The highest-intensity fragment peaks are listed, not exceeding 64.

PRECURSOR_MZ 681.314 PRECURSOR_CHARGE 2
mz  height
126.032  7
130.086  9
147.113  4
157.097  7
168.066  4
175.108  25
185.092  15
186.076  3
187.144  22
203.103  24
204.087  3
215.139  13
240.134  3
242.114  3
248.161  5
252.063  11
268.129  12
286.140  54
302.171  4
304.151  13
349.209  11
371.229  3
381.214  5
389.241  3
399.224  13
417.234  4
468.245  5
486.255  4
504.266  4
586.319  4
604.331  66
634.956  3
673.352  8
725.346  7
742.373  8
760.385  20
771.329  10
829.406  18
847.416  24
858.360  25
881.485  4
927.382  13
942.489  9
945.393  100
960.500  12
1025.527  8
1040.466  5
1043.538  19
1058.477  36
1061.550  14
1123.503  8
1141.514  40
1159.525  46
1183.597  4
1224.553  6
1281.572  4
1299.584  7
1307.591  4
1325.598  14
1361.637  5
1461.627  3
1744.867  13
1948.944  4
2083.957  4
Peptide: TTTLSSS[Phospho]PGTTTK (prob. 99%)
Modified residues: phosphorylation on S7; Elemental formula: C52H93N14O26P; Intensity explained: 75%; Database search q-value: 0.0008; From protein: Uncharacterized protein (A0A913WV93); Precursor neutral mass: 1360.613 Da
Fragment annotation: 130.086 -> y1-17; 147.113 -> y1; 175.108 -> a2; 185.092 -> b2-18; 187.144 -> int TL-28; 203.103 -> b2; 215.139 -> int TL; 248.161 -> y2; 286.140 -> b3-18; 302.171 -> int TLS; 304.151 -> b3; 349.209 -> y3; 389.241 -> a4; 399.224 -> b4-18; 417.234 -> b4; 486.255 -> b5-18; 504.266 -> b5; 586.319 -> y6-18; 604.331 -> y6; 673.352 -> y7-98; 760.385 -> y8-98; 771.329 -> y7; 847.416 -> y9-98; 858.360 -> y8; 927.382 -> y9-18; 945.393 -> y9; 960.500 -> y10-98; 1040.466 -> y10-18; 1058.477 -> y10; 1061.550 -> y11-98; 1141.514 -> y11-18; 1159.525 -> y11

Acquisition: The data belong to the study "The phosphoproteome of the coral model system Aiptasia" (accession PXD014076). The sample comes from Exaiptasia diaphana. The peptides come from proteins digested with trypsin. Multiply charged fragments may be listed at their singly charged m/z, since the data were charge-deconvoluted.